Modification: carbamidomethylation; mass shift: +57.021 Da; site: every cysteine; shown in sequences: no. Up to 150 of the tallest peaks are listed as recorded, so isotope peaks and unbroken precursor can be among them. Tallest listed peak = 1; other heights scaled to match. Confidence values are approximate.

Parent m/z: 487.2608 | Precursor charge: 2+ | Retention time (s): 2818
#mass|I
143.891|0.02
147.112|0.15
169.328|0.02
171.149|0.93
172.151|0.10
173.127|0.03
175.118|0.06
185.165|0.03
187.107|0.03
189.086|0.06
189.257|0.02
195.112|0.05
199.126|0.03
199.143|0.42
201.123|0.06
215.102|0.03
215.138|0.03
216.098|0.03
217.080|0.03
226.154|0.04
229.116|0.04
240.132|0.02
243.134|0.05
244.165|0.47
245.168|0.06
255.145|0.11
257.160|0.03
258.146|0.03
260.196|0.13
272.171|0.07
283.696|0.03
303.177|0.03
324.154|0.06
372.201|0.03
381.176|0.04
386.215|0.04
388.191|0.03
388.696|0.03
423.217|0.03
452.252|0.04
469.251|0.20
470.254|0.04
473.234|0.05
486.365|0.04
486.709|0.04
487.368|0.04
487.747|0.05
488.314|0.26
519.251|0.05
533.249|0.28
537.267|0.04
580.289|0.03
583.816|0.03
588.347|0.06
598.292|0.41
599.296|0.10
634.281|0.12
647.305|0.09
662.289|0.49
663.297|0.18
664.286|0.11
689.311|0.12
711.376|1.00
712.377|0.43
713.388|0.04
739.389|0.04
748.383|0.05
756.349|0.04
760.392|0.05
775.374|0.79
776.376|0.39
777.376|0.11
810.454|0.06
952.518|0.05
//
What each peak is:
175.118	y1 +R
272.171	y2 +P
386.215	y3 +N
533.249	y4 +M[Oxidation]
662.289	y5 +E
775.374	y6 +I
388.191	y6++
199.143	b2 +VV
255.145	y2-NH3
469.251	y4-CH4SO
598.292	y5-CH4SO
711.376	y6-CH4SO
171.149	a2
215.138	internal-IE-CO
243.134	internal-IE
172.151	a2 M+1
388.696	y6++ M+1
470.254	y4-CH4SO M+1
599.296	y5-CH4SO M+1
663.297	y5 M+1
712.377	y6-CH4SO M+1
776.376	y6 M+1
777.376	y6 M+2
Interpretation: VVIEM[Oxidation]NPR, 0.99
Modified residues: oxidation on M5
Theoretical neutral mass: 972.5063 Da
Matched intensity: 67%
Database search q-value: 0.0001
Taxon: Bdellovibrio bacteriovorus
Observed mass: 972.507 Da
Order taken from the database: none

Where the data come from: Sample details: organism: Bdellovibrio bacteriovorus; material: cells; extract: whole cell extract; method: Q Exactive, HCD, 120 min gradient. Digestion protease: trypsin. The fragmentation method was HCD.